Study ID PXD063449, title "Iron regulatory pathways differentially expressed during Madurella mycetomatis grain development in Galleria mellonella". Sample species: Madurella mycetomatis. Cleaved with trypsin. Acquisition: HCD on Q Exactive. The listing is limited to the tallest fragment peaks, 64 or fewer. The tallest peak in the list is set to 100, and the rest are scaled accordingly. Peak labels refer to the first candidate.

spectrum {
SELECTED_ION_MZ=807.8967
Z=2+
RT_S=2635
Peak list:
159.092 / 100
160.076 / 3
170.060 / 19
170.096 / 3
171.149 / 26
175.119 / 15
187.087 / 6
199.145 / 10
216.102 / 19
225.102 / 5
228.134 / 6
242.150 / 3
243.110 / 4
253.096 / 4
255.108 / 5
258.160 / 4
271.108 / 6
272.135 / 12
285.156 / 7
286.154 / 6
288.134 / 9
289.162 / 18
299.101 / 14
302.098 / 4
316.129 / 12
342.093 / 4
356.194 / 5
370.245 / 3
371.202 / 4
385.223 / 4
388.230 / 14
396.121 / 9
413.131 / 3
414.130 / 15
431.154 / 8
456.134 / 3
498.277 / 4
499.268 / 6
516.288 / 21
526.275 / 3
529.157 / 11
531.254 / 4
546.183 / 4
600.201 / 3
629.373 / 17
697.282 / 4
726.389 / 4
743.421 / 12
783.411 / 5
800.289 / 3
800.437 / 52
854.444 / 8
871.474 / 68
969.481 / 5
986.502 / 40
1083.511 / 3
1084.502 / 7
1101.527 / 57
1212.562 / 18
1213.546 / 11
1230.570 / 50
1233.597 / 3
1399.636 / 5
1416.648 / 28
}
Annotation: 175.12 = y1 +R | 289.16 = y2 +N | 388.23 = y3 +V | 516.29 = y4 +Q | 629.37 = y5 +L | 743.42 = y6 +N | 800.44 = y7 +G | 871.47 = y8 +A | 986.50 = y9 +D | 1101.53 = y10 +D | 1230.57 = y11 +E | 1416.65 = y12 +W | 199.15 = b2 +VV | 385.22 = b3 +W | 272.14 = y2-NH3 | 371.20 = y3-NH3 | 498.28 = y4-H2O | 726.39 = y6-NH3 | 783.41 = y7-NH3 | 854.44 = y8-NH3 | 969.48 = y9-NH3 | 1083.51 = y10-H2O | 1084.50 = y10-NH3 | 1212.56 = y11-H2O | 1213.55 = y11-NH3 | 171.15 = a2 | 228.13 = int. NL | 242.15 = int. LQ | 243.11 = int. AGN | 258.16 = int. VW-CO | 285.16 = int. GNL | 286.15 = int. VW | 288.13 = int. WE-CO | 302.10 = int. DDA | 316.13 = int. WE | 356.19 = int. NLQ | 431.15 = int. WED | 546.18 = int. WEDD | 159.09 = Imm-W
Sequences that fit:
1. VVWEDDAGNLQVNR: 0.99
Modified residues: none
Chemical formula: C69H107N21O24
Precursor mass error: -0.6 ppm
Bonds covered: 12 of 13
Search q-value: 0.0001
Organism: Madurella mycetomatis
Order not fixed by the main ion series: none